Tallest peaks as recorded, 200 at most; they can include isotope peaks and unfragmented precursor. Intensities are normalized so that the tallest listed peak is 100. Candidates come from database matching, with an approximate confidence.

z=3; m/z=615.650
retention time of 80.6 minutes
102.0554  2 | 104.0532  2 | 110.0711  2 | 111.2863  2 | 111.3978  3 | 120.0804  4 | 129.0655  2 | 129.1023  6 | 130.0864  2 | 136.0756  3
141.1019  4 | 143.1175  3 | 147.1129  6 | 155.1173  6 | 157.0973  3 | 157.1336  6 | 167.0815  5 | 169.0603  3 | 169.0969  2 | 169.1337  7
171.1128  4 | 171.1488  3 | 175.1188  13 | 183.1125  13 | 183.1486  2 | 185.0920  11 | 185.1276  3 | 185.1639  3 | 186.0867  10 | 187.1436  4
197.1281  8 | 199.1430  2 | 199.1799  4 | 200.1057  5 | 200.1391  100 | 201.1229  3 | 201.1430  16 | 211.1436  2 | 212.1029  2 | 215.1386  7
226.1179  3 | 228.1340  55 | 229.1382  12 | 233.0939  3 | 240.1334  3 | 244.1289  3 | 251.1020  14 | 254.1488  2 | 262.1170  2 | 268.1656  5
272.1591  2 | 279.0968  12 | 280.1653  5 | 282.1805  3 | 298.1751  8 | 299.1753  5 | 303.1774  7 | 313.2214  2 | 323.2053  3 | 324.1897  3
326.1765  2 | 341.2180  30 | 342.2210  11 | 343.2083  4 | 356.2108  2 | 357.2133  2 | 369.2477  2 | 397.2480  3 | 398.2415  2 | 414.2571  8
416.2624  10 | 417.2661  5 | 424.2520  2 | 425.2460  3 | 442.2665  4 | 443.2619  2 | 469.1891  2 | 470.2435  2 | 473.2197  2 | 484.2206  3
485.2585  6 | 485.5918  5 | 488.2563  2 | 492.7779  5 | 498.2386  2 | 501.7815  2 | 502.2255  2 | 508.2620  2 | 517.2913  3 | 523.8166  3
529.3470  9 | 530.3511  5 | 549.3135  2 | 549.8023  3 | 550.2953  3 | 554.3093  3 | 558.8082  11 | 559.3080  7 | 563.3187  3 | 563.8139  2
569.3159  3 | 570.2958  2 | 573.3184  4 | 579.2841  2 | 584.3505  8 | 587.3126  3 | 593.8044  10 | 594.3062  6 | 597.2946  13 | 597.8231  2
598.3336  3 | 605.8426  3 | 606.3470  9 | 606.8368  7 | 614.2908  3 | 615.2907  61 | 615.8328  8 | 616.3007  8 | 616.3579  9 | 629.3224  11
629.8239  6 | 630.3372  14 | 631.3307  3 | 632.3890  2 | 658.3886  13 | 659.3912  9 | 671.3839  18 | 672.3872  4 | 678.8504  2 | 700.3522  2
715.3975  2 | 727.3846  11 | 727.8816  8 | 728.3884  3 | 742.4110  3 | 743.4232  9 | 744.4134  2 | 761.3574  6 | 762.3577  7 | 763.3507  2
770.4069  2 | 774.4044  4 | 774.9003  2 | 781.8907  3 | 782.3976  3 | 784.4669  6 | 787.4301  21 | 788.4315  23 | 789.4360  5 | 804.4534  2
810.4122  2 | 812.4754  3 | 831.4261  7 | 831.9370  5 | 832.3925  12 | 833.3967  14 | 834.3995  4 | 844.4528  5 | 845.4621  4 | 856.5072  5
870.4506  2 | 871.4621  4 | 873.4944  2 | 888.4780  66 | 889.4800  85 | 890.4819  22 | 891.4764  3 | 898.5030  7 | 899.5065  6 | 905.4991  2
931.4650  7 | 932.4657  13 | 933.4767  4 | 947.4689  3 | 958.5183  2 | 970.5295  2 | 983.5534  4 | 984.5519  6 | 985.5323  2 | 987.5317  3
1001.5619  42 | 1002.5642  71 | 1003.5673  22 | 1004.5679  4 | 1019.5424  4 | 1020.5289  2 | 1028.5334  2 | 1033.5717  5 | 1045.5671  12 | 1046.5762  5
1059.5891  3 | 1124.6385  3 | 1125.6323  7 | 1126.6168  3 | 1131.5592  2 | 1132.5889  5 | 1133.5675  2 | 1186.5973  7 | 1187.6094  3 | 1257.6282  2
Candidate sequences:
1) DYIPVAPAAHYLC(cam)GGIK (fairly confident, 90%)
Chemical formula: C85H129N21O23S
Bond coverage: 8 of 16
Residues the ladder does not order: D1-Y2, P7-A9, Y11-I16
Interpreted peaks: 147.1129 y1 +K, 810.4122 y7, 947.4689 y8 +H, 1186.5973 y11 +PAA, 593.8044 y11++, 1257.6282 y12 +A, 629.3224 y12++, 678.8504 y13++ +V, 727.3846 y14++ +P, 485.2585 y14+++, 279.0968 b2 +DY, 129.1023 y1-H2O, 130.0864 y1-NH3, 570.2958 b5-H2O, 251.1020 a2, 110.0711 immonium H, 136.0756 immonium Y, 485.5918 y14+++ iso1, 594.3062 y11++ iso1, 629.8239 y12++ iso1, 727.8816 y14++ iso1, 728.3884 y14++ iso2, 1187.6094 y11 iso1
Further peaks fit a co-eluting peptide: NLLTEEILQR (2+, m/z 614.85): 175.1188 y1, 228.1340 b2, 303.1774 y2, 341.2180 b3, 416.2624 y3, 442.2665 b4, 529.3470 y4, 658.3886 y5, 700.3522 b6, 787.4301 y6, 888.4780 y7, 1001.5619 y8

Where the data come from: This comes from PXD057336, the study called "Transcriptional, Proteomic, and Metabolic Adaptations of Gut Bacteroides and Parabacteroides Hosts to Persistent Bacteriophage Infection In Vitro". Proteolysis was carried out with trypsin. The instrument in this experiment was Orbitrap Exploris 480; ions were fragmented by HCD.